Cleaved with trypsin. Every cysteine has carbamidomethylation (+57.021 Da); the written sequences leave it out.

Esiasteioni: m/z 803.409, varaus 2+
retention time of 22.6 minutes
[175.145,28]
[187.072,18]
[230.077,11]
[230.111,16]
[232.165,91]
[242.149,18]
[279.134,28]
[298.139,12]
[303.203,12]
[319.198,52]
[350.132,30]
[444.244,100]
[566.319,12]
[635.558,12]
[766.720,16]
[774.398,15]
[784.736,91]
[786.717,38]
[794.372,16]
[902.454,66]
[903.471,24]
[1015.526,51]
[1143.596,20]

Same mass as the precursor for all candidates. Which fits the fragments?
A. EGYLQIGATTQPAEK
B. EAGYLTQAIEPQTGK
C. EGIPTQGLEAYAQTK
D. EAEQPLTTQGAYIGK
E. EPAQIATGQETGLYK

Choice A, EGYLQIGATTQPAEK.

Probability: 99%
Peak labels: y4 (444.244), y9 (902.454), y10 (1015.526), b3 (350.132), y11 (1143.596), b2 (187.072), internal-IGA (242.149), internal-GAT (230.111), y7 (774.398), internal-PAE (298.139)